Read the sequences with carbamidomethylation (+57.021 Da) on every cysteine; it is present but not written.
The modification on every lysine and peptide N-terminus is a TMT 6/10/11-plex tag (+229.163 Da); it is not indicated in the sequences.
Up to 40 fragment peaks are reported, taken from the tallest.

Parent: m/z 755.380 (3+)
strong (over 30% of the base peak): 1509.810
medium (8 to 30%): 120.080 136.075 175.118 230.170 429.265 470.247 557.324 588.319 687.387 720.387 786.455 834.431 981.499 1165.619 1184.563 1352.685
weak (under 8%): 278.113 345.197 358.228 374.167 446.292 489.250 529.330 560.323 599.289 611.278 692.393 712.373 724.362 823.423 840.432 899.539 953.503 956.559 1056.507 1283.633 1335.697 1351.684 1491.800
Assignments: 120.080 (imm. F); 136.075 (imm. Y); 175.118 (y1); 230.170 (whole tag); 278.113 (internal-YN); 358.228 (b1); 429.265 (b2); 470.247 (y4); 529.330 (a3); 557.324 (b3); 599.289 (y5); 692.393 (a4); 712.373 (y6); 720.387 (b4); 834.431 (b5); 840.432 (y7); 953.503 (a6); 981.499 (b6); 1056.507 (y9); 1184.563 (y11); 1283.633 (y12)
Sequence: QAQYNFVGASEQLESAHR
Confidence in the match: secure
PTMs: only the fixed ones
Measured neutral mass: 2263.118 Da
Order taken from the database: G8-A9, S10-E11, S15-H17

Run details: Digestion was done with trypsin. Acquired on Orbitrap Fusion Lumos.